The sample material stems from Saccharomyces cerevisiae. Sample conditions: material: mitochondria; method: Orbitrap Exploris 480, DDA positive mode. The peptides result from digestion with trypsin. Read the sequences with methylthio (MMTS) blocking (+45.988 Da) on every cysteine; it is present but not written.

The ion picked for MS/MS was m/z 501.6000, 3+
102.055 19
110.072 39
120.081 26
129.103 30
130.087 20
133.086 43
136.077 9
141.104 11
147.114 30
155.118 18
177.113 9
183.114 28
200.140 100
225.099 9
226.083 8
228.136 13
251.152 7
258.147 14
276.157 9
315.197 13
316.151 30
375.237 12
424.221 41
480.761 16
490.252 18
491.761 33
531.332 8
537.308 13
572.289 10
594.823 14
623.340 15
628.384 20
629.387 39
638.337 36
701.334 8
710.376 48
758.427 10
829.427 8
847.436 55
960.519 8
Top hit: NLSDLIHSSFLEK (prob. 0.99)
PTMs: none
Calculated monoisotopic mass: 1501.7777 Da
Mass error: +0.3 ppm
Bond coverage: 9 of 12
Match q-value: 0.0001
Protein: Mitochondrial 15S rRNA processing factor CCM1 (CCM1, P48237)
Residues: 119-131
Organism: Saccharomyces cerevisiae
Peaks accounted for:
147.114 y1
276.157 y2
623.340 y5
710.376 y6
847.436 y7
424.221 y7++
960.519 y8
480.761 y8++
537.308 y9++
594.823 y10++
638.337 y11++
228.136 b2
129.103 y1-H2O
130.087 y1-NH3
258.147 y2-H2O
829.427 y7-H2O
200.140 a2
225.099 int HS
251.152 int IH
316.151 int LSD
102.055 E immonium
110.072 H immonium
120.081 F immonium